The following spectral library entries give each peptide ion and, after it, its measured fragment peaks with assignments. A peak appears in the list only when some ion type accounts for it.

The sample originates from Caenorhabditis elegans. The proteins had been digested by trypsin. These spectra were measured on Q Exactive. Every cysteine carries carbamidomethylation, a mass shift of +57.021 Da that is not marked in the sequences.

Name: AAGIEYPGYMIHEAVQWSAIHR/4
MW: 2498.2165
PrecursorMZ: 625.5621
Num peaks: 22
175.119 444 y(1)
200.104 246 b(3)
300.156 196 internal-GIE
312.179 82 y(2)
318.144 192 internal-YPG
425.260 202 y(3)
440.730 91 y(7)-NH3^2
449.186 95 internal-PGYM
496.298 233 y(4)
583.333 633 y(5)
632.316 481 y(16)^3
667.347 94 y(11)^2
769.411 601 y(6)
789.403 89 y(13)^2
897.465 288 y(7)
947.975 733 y(16)^2
948.475 999 y(16)^2+i
996.538 84 y(8)
1067.582 94 y(9)
1196.618 168 y(10)
1333.678 171 y(11)
1334.677 194 y(11)+i
P(correct): 99%

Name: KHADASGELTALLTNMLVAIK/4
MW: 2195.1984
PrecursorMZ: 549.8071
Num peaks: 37
157.134 81 internal-AL-CO
173.092 102 internal-TA
185.129 53 internal-AL
187.144 254 internal-LT-CO
197.130 84 internal-LT-H2O
215.139 58 internal-LT
216.098 68 internal-TN
260.197 95 y(2)
284.197 77 internal-LVA
331.233 472 y(3)
347.140 65 internal-TNM
359.173 86 internal-NML
398.683 99 b(8)^2
430.301 395 y(4)
452.228 75 b(4)
455.225 276 b(9)^2
496.744 750 b(10)-H2O^2
505.749 323 b(10)^2
523.263 81 b(5)
532.262 999 b(11)-H2O^2
541.267 693 b(11)^2
588.804 244 b(12)-H2O^2
597.809 426 b(12)^2
610.291 101 b(6)
654.356 66 b(13)^2
667.319 76 b(7)
674.426 392 y(6)
696.370 78 b(14)-NH3^2
752.895 62 b(15)-H2O^2
788.467 559 y(7)
796.361 421 b(8)
872.493 76 y(8)-NH3
889.516 538 y(8)
909.445 109 b(9)
1002.596 85 y(9)
1081.517 366 b(11)
1194.620 115 b(12)
P(correct): 99%

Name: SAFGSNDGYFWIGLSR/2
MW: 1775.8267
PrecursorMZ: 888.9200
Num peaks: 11
136.075 368 imm(Y)
159.092 80 imm(W)
175.119 198 y(1)
262.151 194 y(2)
288.134 100 b(3)-H2O
432.257 999 y(4)
545.342 408 y(5)
731.418 435 y(6)
878.482 577 y(7)
1098.571 569 y(9)
1471.681 386 y(13)
P(correct): 99%